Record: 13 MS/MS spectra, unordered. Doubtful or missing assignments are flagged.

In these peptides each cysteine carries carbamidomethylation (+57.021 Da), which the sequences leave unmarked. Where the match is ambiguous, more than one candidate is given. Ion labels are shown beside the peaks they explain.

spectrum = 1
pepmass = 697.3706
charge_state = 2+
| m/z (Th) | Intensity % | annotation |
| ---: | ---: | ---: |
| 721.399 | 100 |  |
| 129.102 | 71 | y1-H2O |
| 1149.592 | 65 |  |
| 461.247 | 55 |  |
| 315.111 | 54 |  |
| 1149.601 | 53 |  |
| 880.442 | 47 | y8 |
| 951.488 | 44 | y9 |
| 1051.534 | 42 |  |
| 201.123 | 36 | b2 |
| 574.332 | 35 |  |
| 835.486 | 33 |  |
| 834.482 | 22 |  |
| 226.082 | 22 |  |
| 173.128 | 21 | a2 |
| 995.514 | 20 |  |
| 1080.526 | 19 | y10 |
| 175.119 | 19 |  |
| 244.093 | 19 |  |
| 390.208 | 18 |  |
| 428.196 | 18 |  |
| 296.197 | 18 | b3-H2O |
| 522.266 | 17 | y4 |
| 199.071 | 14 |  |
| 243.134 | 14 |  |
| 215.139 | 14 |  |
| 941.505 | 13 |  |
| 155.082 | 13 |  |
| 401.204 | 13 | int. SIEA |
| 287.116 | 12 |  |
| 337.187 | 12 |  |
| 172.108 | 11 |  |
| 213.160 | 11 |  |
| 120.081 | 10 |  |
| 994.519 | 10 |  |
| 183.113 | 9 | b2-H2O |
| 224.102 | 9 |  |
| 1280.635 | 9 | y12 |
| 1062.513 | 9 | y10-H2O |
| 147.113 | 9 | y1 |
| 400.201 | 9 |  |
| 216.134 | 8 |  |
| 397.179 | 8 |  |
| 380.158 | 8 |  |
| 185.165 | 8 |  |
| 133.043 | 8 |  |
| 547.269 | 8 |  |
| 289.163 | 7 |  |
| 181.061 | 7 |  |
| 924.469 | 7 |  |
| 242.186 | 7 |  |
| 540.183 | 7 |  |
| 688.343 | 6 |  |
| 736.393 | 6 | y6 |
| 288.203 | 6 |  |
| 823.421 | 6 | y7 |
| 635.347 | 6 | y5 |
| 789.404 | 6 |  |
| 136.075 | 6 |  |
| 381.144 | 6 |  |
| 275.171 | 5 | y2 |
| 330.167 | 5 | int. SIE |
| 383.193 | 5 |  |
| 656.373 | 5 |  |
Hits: {"ISIEAGSTLGW[Trp->Kynurenin]QK": "80%"}
Precursor neutral mass: 1392.727 Da

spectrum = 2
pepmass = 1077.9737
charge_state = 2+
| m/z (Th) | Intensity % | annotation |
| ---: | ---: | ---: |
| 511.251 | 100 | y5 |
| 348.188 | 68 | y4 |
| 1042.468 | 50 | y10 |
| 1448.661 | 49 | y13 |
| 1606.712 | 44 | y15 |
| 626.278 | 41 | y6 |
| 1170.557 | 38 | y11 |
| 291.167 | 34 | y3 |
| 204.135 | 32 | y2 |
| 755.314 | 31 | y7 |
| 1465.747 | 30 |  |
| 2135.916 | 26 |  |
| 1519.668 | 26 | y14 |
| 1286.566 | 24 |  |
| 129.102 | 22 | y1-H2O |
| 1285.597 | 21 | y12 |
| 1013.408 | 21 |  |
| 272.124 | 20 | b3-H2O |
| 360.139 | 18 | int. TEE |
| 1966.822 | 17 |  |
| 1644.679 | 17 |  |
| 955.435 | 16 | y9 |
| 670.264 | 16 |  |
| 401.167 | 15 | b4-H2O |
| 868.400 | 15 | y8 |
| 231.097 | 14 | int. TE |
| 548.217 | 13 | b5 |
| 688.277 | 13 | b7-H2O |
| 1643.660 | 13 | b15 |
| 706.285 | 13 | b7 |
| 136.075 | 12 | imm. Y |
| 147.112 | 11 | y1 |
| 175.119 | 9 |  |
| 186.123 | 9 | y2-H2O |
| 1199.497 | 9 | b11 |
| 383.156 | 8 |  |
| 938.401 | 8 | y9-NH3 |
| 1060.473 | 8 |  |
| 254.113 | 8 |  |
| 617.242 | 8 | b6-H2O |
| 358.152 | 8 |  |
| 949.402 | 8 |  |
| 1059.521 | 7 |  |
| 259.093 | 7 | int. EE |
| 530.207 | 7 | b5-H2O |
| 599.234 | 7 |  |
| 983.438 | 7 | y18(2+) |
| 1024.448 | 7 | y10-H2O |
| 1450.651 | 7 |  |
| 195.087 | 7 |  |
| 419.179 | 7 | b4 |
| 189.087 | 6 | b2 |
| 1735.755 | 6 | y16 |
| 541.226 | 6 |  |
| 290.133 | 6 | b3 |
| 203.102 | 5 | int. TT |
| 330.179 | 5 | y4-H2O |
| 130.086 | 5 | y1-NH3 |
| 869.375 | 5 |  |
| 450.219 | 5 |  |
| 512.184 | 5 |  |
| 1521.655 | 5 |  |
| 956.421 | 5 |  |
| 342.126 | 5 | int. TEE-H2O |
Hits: {"STTEESAYDKSSIEDYGSGK selected as M+1": "99%"}
Precursor neutral mass: 2153.933 Da (M+1 peak)

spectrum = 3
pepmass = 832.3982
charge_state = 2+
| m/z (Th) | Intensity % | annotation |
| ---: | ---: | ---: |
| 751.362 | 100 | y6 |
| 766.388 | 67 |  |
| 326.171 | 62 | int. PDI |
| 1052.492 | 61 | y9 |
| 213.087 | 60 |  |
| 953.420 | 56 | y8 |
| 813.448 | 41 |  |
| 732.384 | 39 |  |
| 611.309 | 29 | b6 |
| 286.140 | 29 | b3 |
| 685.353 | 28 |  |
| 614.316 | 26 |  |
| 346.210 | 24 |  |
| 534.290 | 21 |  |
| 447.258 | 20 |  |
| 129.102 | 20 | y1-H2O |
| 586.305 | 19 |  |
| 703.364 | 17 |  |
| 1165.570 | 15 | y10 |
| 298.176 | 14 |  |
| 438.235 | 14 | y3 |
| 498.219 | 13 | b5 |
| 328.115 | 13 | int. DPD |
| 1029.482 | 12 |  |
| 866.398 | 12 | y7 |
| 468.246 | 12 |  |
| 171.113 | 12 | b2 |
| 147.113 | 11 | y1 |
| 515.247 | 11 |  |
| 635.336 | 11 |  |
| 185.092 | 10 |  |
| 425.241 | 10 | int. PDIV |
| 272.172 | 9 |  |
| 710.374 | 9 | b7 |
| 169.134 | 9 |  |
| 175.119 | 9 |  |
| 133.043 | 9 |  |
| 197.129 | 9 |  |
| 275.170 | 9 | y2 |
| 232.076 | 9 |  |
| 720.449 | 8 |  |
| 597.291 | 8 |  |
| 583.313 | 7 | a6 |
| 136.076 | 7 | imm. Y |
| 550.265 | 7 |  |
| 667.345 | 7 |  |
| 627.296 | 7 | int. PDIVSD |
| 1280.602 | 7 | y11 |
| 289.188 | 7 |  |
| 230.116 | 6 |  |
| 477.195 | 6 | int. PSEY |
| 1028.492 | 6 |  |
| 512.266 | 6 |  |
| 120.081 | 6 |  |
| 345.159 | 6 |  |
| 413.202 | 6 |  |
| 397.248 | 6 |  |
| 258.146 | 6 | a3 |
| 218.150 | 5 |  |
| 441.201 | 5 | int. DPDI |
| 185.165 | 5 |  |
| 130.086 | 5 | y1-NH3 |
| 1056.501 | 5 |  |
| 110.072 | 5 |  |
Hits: {"LGDPDIVSDPSEYQK selected as M+1": "99%"}
Precursor neutral mass: 1662.782 Da (M+1 peak)

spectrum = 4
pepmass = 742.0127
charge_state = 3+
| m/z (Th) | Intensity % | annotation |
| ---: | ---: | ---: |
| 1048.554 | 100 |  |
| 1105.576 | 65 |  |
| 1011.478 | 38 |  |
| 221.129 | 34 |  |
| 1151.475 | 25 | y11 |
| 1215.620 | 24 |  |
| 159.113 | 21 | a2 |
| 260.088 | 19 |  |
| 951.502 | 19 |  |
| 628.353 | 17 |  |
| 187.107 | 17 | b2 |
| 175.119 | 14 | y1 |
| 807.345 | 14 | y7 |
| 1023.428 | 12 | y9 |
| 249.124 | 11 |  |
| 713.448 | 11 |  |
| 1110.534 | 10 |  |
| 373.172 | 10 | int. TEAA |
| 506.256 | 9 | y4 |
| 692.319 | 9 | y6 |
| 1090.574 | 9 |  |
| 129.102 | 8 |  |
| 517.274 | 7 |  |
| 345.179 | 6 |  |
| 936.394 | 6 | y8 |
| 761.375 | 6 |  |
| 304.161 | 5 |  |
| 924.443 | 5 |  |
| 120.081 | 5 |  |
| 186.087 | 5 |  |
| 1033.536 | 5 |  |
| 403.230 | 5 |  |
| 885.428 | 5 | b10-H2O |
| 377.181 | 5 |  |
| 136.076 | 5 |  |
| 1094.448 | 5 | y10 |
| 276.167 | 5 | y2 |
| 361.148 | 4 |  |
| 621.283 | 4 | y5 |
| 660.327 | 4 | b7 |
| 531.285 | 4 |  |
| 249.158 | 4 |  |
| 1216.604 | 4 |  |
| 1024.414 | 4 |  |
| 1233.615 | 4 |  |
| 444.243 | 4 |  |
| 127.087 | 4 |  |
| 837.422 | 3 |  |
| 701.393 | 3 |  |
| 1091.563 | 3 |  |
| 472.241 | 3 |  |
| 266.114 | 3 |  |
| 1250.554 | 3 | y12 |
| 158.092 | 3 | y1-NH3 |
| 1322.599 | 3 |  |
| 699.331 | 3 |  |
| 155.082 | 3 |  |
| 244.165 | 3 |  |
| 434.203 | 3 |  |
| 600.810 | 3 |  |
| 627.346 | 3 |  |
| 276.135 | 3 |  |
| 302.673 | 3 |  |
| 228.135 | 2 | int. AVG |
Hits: {"SVATTEAATAAVGASEDADTETR": "99%"}
Precursor neutral mass: 2223.016 Da; Termini: one end was not made by the enzyme

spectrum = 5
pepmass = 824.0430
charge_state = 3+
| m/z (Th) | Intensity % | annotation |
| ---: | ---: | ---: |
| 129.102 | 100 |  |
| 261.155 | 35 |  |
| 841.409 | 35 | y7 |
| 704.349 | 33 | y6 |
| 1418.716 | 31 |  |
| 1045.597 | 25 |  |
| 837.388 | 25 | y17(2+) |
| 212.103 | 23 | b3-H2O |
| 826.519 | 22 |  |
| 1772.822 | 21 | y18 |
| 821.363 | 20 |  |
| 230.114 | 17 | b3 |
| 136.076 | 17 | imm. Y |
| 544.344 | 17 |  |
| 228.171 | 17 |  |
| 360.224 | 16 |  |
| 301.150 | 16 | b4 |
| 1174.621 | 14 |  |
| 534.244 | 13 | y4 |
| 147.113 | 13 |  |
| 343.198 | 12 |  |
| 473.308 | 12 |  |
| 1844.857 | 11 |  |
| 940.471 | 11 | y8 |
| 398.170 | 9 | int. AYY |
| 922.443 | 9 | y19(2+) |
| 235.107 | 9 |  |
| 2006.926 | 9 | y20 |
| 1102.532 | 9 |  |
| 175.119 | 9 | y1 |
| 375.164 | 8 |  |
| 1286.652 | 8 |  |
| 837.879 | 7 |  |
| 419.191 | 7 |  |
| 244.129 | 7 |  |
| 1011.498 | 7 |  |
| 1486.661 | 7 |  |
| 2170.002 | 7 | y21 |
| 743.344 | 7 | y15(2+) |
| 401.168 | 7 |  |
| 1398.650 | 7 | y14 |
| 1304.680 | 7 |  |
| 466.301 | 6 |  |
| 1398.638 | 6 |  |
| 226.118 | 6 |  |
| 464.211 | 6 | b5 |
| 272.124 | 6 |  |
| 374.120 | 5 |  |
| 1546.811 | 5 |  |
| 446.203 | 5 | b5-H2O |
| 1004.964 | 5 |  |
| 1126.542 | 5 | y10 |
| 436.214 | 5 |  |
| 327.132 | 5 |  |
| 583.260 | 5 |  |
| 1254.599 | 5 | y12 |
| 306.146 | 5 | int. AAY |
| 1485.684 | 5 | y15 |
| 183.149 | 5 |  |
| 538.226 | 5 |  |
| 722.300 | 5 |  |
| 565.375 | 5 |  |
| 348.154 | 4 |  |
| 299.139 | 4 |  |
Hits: {"ASAAYYAVSTSGSGADAVHGLAQCR": "90%"}
Precursor neutral mass: 2469.107 Da

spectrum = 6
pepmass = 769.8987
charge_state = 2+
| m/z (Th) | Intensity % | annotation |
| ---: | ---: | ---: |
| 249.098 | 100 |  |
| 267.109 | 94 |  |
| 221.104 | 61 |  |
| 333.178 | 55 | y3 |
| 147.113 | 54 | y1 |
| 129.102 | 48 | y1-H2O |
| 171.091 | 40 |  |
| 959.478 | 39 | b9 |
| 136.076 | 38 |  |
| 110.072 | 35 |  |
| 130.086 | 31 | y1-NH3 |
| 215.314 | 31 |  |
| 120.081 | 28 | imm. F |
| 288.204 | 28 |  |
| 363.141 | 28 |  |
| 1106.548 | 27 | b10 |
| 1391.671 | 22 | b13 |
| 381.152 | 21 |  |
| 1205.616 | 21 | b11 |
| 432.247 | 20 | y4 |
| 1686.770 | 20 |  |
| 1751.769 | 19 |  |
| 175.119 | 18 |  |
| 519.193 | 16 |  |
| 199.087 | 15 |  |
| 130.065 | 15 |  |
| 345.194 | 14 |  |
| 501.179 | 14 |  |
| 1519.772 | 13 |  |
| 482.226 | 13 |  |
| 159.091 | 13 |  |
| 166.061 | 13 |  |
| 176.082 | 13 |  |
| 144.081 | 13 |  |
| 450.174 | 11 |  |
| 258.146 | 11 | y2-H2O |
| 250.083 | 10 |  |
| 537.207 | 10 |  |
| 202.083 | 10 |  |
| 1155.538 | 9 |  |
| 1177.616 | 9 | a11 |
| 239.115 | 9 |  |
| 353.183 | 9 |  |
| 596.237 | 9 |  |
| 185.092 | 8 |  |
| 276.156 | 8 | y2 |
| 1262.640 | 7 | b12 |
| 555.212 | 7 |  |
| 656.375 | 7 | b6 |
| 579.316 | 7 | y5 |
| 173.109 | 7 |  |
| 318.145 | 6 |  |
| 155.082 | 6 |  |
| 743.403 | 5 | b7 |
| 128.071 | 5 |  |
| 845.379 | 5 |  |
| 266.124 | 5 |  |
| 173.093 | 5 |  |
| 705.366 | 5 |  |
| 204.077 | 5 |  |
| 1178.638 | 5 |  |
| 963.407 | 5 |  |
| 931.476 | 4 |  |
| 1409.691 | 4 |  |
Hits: {"RSLLGESSEFVGEK selected as M+1": "99%"}
Precursor neutral mass: 1537.783 Da (M+1 peak)

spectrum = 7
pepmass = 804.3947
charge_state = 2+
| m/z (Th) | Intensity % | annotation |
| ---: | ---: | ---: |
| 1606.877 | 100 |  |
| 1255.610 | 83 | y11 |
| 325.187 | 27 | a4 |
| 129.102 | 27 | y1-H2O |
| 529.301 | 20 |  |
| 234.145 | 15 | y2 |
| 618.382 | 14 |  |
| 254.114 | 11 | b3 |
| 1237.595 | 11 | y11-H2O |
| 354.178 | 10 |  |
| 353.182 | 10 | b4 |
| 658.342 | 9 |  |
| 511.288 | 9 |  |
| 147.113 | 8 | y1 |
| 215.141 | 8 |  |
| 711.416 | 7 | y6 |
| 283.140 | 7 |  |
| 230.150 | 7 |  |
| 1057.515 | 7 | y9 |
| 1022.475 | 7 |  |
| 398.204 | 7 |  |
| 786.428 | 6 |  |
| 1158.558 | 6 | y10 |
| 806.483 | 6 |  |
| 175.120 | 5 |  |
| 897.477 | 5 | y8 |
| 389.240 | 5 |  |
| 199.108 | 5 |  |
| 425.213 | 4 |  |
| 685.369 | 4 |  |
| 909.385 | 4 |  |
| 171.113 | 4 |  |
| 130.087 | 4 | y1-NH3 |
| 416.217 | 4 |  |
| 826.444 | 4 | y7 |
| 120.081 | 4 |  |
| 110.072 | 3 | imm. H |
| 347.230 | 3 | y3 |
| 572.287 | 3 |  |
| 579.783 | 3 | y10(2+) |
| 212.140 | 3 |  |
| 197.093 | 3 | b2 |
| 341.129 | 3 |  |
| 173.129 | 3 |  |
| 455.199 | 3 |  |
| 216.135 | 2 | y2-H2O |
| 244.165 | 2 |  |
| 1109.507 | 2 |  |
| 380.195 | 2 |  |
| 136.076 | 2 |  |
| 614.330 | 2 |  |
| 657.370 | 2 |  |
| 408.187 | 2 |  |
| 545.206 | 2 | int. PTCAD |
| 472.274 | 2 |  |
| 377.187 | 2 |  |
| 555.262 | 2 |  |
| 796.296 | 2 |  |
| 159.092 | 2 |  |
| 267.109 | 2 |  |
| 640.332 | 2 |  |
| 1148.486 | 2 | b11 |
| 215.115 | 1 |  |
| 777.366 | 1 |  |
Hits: {"VN[Ammonia-loss]GVPTCADHNLLSK": "70%"}
Precursor neutral mass: 1606.775 Da

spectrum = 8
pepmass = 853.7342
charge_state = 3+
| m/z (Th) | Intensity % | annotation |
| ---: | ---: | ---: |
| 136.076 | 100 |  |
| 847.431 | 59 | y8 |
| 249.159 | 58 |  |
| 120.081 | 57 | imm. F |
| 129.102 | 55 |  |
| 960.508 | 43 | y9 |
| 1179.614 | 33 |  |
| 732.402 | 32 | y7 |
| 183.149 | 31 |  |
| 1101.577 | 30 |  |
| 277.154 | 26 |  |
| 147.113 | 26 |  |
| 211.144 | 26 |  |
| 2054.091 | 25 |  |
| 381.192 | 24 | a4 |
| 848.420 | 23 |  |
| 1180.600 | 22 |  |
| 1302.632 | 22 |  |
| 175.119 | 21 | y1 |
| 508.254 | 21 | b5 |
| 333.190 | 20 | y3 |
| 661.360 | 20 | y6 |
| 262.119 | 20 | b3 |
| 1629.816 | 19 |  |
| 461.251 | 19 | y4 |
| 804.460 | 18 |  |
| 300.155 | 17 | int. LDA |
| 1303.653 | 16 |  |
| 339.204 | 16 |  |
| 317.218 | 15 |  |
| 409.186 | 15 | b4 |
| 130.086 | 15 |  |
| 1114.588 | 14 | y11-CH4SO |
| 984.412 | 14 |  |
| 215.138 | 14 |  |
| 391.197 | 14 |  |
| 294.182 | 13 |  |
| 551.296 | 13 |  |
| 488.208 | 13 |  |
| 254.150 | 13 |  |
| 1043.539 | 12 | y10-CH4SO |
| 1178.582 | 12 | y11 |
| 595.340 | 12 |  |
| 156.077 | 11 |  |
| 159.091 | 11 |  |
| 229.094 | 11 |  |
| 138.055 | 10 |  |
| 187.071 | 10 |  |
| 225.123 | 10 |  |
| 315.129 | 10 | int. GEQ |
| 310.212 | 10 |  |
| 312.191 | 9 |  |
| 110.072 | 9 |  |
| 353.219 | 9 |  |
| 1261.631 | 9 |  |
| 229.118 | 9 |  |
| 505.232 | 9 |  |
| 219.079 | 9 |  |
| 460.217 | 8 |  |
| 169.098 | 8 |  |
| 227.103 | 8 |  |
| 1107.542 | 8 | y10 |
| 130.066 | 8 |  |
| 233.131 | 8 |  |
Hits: {"FGGFVADSDVGEQAAM[Oxidation]LDASLQGTR selected as M+1": "99%"}
Precursor neutral mass: 2558.181 Da (M+1 peak)

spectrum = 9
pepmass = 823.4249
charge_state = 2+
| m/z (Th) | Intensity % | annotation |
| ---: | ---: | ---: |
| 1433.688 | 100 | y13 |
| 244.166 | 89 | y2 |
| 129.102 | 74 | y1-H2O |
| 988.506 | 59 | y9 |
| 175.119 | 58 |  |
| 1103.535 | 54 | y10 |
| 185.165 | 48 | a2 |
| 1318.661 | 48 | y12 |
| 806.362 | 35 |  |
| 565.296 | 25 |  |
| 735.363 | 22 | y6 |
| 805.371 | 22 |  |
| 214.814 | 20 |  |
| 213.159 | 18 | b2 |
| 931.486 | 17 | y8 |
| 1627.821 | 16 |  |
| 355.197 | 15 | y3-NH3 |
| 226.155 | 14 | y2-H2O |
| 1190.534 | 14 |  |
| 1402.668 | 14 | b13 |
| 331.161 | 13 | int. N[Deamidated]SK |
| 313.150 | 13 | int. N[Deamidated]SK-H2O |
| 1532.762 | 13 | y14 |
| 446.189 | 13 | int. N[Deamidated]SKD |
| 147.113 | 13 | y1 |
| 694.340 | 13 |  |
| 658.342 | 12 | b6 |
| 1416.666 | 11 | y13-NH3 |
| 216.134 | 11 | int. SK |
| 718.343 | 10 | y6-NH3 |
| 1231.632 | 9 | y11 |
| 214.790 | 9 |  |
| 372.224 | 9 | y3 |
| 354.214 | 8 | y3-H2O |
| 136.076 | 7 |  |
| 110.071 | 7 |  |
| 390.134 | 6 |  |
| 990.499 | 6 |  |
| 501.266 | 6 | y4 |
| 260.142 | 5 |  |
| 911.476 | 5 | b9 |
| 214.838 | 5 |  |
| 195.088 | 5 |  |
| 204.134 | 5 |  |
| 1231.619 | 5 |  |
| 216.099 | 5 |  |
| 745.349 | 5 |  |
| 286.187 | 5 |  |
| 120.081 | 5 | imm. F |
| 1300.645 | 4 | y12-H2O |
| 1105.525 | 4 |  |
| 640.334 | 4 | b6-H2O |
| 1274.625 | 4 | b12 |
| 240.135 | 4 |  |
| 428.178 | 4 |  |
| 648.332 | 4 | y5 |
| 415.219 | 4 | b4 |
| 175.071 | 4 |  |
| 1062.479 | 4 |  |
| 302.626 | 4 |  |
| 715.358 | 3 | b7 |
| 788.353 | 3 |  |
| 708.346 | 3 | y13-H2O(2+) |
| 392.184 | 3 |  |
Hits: {"LVN[Deamidated]SKDGPVSFEQPK": "99%"}
Precursor neutral mass: 1644.835 Da

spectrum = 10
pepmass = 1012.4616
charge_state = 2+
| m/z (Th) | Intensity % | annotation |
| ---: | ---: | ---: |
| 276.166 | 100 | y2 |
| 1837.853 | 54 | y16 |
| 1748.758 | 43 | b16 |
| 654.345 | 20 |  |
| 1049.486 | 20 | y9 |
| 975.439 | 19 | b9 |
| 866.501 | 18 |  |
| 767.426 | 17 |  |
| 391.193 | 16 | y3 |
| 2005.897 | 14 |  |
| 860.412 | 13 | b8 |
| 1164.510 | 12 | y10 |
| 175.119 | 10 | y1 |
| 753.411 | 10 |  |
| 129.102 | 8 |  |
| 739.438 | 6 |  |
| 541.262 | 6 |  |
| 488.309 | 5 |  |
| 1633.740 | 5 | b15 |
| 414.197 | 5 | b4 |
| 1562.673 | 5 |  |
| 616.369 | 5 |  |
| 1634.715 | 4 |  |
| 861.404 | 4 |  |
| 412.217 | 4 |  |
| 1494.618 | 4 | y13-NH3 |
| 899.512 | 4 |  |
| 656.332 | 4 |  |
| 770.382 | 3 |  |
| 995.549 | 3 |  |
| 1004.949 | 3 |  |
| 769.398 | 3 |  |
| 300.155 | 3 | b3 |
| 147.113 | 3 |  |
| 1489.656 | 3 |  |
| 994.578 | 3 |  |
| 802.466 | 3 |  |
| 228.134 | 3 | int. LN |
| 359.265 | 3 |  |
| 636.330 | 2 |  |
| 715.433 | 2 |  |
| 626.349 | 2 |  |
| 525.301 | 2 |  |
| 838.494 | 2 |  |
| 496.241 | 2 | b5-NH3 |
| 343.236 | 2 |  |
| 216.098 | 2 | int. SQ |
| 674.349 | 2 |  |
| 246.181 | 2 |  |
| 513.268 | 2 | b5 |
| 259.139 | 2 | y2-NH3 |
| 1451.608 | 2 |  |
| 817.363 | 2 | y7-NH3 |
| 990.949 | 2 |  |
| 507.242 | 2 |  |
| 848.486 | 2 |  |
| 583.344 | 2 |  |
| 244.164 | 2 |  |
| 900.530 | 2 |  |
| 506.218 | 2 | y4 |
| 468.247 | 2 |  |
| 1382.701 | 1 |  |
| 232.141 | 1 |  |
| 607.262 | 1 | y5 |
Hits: {"ADLNVPLDDSQNITDDTR and a sodium ion in place of a proton (+21.982 Da), position not fixed by the fragments": "90%"}
Precursor neutral mass: 2022.909 Da

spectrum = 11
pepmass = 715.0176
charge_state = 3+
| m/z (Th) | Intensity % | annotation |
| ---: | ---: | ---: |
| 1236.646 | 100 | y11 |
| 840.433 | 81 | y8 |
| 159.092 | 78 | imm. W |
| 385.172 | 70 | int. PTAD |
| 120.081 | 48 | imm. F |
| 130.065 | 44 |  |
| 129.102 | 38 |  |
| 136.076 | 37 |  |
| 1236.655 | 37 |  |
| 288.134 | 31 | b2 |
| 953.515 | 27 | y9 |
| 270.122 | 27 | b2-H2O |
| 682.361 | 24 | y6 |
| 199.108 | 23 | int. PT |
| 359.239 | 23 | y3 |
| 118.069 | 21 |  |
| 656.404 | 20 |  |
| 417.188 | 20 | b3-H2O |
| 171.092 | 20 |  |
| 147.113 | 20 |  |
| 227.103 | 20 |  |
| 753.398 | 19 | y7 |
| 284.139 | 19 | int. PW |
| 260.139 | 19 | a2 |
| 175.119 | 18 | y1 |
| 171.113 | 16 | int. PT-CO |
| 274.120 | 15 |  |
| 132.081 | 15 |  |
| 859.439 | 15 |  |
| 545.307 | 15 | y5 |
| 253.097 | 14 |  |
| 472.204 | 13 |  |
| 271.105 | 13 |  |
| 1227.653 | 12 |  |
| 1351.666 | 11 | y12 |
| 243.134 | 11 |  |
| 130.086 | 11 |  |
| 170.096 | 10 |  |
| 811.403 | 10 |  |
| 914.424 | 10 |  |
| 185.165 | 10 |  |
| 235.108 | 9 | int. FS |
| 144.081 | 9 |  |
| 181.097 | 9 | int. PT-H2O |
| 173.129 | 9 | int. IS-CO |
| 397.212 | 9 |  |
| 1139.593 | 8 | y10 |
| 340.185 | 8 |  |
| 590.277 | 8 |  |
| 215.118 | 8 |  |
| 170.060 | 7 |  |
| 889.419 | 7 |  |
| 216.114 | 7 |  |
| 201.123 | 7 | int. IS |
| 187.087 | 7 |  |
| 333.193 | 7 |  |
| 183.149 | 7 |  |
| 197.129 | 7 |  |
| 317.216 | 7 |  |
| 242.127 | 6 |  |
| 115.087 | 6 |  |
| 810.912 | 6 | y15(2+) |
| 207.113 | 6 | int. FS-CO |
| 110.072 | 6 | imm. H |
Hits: {"WTFSPTADPWISAHADLAR selected as M+1": "99%"}
Precursor neutral mass: 2142.031 Da (M+1 peak)

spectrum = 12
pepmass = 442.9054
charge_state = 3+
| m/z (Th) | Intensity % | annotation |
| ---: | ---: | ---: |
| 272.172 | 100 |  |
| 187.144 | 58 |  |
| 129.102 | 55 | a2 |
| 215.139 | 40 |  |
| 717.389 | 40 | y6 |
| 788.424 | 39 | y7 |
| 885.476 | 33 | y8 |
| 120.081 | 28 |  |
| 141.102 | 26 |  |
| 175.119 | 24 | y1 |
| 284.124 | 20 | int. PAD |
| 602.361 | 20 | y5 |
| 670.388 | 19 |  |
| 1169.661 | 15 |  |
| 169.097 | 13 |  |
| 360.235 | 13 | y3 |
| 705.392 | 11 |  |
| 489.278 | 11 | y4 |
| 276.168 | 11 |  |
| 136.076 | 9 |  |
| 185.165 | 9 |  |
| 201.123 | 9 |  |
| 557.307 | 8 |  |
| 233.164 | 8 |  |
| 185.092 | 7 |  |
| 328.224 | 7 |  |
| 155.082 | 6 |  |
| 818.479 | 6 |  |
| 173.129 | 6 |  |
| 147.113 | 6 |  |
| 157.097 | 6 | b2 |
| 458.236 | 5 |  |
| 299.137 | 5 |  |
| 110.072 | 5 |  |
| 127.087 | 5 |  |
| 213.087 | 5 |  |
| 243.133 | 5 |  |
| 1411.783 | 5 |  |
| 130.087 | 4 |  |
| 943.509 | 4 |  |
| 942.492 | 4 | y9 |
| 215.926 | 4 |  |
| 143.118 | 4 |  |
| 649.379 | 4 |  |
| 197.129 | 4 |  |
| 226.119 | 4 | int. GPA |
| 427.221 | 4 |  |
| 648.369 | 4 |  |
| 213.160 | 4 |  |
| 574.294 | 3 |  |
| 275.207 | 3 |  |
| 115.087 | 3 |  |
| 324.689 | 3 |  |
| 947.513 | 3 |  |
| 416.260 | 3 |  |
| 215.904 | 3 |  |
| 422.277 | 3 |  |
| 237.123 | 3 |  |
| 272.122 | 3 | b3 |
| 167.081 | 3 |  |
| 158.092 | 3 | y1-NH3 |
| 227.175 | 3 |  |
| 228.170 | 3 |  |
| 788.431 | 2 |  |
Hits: {"VGDLGPADLEGKR": "99%"}
Precursor neutral mass: 1325.694 Da; Termini: one end was not made by the enzyme

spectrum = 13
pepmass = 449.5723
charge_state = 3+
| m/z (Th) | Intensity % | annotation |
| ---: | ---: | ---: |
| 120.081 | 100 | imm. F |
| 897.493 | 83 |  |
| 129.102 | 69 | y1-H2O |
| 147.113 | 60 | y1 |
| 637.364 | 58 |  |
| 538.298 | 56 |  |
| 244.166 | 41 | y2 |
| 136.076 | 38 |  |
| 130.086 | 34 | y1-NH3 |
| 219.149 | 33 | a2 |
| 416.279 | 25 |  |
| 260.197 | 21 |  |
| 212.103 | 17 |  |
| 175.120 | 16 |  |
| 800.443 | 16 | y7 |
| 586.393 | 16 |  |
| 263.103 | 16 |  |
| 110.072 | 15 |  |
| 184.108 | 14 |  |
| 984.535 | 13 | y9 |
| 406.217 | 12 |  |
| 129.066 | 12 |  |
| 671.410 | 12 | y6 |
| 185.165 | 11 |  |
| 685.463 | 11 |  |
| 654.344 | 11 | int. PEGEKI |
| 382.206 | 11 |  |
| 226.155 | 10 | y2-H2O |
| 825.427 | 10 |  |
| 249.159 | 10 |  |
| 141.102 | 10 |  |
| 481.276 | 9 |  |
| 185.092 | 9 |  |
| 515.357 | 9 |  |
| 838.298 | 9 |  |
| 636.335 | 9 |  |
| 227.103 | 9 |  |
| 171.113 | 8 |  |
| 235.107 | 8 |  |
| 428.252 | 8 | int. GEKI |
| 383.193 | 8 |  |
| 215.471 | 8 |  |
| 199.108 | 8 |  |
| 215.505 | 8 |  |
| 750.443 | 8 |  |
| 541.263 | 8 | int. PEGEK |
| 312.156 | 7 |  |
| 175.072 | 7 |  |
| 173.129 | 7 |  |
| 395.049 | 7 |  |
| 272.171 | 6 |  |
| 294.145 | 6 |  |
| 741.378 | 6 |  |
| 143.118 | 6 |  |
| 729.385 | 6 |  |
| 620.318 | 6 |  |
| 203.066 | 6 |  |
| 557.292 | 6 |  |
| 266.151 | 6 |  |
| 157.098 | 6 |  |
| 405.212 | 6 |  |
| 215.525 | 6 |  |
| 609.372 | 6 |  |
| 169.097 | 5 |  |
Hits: {"VFDSPEGEKIPK selected as M+1": "99%"}
Precursor neutral mass: 1345.695 Da (M+1 peak)

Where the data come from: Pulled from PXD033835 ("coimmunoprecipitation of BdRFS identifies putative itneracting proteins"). Sample origin: Brachypodium distachyon. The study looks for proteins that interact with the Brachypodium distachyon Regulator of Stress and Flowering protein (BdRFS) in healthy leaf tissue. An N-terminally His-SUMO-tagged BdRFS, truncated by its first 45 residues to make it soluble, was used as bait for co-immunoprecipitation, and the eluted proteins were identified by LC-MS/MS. Co-IP eluates run briefly on 12.5% SDS-PAGE, excised as single band, reduced, alkylated, in-gel trypsin digested; nanoLC on C18 PepMap 25 cm, 30 min gradient; Q Exactive HF-X top-15 DDA with HCD. Digestion protease: trypsin. Peaks come from MaxQuant's processed lists, in which most multiply charged fragments are given as 1+.